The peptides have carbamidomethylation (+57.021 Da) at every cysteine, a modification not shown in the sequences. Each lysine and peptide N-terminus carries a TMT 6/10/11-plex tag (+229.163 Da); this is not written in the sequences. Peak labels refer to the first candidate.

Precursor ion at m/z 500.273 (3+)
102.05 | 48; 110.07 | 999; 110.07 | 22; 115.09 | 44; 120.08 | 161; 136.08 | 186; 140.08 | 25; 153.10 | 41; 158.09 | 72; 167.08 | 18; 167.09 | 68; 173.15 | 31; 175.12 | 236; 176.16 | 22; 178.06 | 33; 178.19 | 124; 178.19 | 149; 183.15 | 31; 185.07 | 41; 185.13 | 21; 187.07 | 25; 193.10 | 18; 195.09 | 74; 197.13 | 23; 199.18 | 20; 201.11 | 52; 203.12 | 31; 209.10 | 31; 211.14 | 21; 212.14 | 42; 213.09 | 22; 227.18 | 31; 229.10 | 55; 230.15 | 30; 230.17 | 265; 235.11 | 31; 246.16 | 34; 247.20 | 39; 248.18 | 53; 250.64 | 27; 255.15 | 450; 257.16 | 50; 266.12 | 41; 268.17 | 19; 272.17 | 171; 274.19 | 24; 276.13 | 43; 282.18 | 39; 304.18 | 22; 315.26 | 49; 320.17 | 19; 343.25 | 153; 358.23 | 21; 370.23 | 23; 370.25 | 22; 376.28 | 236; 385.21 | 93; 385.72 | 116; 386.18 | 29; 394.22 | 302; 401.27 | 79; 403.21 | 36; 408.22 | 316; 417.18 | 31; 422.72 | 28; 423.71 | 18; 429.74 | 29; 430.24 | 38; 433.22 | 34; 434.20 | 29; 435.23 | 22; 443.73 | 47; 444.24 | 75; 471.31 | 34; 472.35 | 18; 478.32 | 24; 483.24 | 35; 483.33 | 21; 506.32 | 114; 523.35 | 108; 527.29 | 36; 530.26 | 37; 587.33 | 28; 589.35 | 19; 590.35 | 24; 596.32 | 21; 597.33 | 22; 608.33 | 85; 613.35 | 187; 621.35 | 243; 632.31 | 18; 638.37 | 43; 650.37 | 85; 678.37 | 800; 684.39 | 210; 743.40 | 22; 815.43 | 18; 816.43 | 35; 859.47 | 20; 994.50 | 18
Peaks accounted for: 175.12 y1 | 272.17 y2 | 403.21 y3 | 250.64 y4++ | 613.35 y5 | 684.39 y6 | 343.25 b1 | 506.32 b2 | 621.35 b3 | 678.37 b4 | 815.43 b5 | 408.22 b5++ | 443.73 b6++ | 158.09 y1-NH3 | 255.15 y2-NH3 | 386.18 y3-NH3 | 483.24 y4-NH3 | 596.32 y5-NH3 | 315.26 a1 | 478.32 a2 | 650.37 a4 | 167.09 GH-CO internal | 183.15 LP-CO internal | 185.13 AL internal | 195.09 GH internal | 201.11 PM-CO internal | 209.10 HA internal | 211.14 LP internal | 229.10 PM internal | 266.12 GHA internal | 282.18 ALP internal | 110.07 Imm-H | 136.08 Imm-Y | 230.17 intact tag
Plausible peptides:
* LYN[Deamidated]GHALPMPR 0.99
Molecular formula: C65[13C]4H108N17[15N]O17S; Monoisotopic mass: 1497.7965 Da; Explained intensity: 63%; Backbone bonds with an ion: 10 of 10; From protein: Peroxidasin homolog (PXDN, Q92626); Residues: 786-796; Taxon: Homo sapiens; Neutral mass: 1497.797 Da; Order taken from the database: none

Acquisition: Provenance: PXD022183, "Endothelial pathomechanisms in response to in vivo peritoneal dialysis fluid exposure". The sample comes from Homo sapiens. Enzyme used for proteolysis: trypsin. Data were collected with HCD fragmentation on Q Exactive.